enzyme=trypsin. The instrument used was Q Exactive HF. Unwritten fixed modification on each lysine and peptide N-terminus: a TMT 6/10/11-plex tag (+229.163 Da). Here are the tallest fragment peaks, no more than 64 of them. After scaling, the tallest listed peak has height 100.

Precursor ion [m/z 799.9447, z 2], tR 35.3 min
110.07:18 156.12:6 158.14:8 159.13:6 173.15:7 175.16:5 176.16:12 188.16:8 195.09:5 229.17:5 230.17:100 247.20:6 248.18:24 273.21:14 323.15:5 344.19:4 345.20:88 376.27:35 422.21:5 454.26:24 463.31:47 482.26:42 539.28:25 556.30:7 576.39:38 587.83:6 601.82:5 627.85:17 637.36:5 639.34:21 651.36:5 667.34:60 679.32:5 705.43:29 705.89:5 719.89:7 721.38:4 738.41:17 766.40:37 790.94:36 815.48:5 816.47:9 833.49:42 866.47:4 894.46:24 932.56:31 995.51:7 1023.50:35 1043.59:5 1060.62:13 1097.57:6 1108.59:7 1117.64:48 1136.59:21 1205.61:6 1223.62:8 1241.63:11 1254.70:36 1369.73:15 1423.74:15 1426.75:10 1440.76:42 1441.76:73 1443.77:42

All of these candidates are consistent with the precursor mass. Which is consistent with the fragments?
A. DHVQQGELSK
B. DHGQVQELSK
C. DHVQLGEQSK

B: DHGQVQELSK.

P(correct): 0.99
Fragment assignments: 376.27 y1+ | 463.31 y2+ | 576.39 y3+ | 705.43 y4+ | 833.49 y5+ | 932.56 y6+ | 1060.62 y7+ | 1117.64 y8+ | 1254.70 y9+ | 627.85 y9++ | 345.20 b1+ | 482.26 b2+ | 539.28 b3+ | 667.34 b4+ | 766.40 b5+ | 894.46 b6+ | 1023.50 b7+ | 1136.59 b8+ | 1223.62 b9+ | 815.48 y5-H2O+ | 816.47 y5-NH3+ | 1043.59 y7-NH3+ | 1205.61 b9-H2O+ | 454.26 a2+ | 639.34 a4+ | 738.41 a5+ | 866.47 a6+ | 995.51 a7+ | 1108.59 a8+ | 790.94 precursor-H2O++ | 195.09 int HG | 323.15 int HGQ | 422.21 int HGQV | 110.07 Imm-H | 230.17 cleaved tag